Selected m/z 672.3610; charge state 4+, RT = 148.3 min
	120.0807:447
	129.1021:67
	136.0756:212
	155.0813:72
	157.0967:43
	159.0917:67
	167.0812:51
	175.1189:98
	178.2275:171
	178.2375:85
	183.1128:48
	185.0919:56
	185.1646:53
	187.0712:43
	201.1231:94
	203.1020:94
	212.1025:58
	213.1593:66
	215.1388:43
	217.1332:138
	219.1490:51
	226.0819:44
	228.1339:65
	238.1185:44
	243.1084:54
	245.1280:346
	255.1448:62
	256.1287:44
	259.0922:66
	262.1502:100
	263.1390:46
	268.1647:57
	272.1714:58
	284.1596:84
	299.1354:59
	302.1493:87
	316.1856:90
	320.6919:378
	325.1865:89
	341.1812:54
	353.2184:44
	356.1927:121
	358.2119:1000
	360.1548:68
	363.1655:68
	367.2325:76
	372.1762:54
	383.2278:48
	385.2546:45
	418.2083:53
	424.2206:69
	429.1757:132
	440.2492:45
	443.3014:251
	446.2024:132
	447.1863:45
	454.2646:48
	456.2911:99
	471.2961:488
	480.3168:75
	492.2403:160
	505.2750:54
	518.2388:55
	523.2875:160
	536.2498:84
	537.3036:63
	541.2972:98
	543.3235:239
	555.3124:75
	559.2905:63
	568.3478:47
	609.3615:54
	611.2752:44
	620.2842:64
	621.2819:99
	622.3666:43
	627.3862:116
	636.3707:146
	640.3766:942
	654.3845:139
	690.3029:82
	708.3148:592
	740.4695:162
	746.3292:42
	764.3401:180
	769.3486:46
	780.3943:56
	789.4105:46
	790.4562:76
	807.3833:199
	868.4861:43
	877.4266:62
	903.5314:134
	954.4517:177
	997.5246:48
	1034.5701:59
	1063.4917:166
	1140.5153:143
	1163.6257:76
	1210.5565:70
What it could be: no confident match
Observed mass: 2685.415 Da

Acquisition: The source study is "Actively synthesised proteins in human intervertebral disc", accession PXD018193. Taxon: Homo sapiens. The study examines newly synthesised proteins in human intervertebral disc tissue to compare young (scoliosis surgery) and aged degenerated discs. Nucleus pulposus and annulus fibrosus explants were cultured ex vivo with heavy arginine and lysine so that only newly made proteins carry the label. Conditions of this sample: material: annulus fibrosus; treatment: ex vivo explant culture with heavy arginine and lysine in hypoxia (1% oxygen); time: 7 days; medium: arginine- and lysine-free alpha-MEM with 10% dialysed FBS, Arg6 and Lys4. The digesting enzyme was trypsin. MS instrument: Orbitrap Fusion Lumos | fragmentation: HCD.